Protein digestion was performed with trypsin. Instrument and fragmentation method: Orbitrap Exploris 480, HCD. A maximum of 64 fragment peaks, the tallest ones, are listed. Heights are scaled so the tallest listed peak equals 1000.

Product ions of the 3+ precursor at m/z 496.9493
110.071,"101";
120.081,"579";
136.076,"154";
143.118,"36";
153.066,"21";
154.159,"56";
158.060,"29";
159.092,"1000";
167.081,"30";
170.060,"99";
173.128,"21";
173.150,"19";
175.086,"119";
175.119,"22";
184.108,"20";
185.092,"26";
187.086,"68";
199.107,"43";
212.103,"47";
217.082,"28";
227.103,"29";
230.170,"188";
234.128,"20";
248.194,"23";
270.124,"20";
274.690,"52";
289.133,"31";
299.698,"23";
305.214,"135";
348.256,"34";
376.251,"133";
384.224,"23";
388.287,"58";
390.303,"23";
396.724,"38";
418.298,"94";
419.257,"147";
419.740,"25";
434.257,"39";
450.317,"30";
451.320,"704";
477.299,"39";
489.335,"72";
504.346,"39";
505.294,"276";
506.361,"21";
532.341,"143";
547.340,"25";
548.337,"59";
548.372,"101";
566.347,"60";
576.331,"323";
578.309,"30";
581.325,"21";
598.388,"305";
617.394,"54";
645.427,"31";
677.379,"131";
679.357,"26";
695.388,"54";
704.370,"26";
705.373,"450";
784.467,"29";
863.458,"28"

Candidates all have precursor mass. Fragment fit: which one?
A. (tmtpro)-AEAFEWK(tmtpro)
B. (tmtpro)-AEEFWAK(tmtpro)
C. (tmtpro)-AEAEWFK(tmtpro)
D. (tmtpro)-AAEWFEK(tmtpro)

Select C ((tmtpro)-AEAEWFK(tmtpro)).

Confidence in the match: 0.95
Assigned peaks: 451.320 -> y1, 598.388 -> y2, 299.698 -> y2²⁺, 784.467 -> y3, 376.251 -> b1, 505.294 -> b2, 576.331 -> b3, 705.373 -> b4, 384.224 -> y3-NH3²⁺, 348.256 -> a1, 477.299 -> a2, 548.337 -> a3, 677.379 -> a4, 120.081 -> Imm-F, 159.092 -> Imm-W, 305.214 -> cleaved tag